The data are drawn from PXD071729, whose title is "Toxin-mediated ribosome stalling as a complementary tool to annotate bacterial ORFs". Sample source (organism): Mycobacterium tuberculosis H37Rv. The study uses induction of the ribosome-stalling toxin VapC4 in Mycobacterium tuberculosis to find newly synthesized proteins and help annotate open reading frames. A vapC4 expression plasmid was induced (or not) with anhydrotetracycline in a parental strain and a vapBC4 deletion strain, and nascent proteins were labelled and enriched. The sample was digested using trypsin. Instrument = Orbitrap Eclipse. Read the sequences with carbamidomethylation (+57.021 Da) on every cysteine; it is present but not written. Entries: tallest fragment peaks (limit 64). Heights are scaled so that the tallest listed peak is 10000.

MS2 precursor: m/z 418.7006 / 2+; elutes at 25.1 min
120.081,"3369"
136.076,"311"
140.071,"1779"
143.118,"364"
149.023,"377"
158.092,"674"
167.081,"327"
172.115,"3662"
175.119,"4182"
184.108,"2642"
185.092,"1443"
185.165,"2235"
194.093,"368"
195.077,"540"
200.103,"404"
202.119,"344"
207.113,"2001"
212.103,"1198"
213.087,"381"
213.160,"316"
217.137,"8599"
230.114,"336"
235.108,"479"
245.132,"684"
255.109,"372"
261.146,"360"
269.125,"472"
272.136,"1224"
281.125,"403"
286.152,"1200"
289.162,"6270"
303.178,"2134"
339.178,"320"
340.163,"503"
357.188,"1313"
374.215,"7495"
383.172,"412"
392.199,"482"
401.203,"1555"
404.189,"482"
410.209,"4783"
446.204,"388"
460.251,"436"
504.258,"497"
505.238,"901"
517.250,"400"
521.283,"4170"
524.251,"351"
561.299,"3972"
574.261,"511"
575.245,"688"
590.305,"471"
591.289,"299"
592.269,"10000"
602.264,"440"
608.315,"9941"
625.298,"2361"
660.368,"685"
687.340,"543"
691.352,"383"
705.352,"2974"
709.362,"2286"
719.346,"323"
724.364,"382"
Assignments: 175.119 (y1+ +R); 289.162 (y2+ +N); 404.189 (y3+ +D); 505.238 (y4+ +T); 592.269 (y5+ +S); 705.352 (y6+ +L); 245.132 (b2+ +ML); 158.092 (y1-NH3+); 272.136 (y2-NH3+); 574.261 (y5-H2O+); 575.245 (y5-NH3+); 687.340 (y6-H2O+); 217.137 (a2+)
Hits:
* MLSTDNR (confidence 0.99)
Modified residues: none
Formula: C32H57N11O13S
Explained intensity: 34%
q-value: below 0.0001
Order not shown by the fragments: none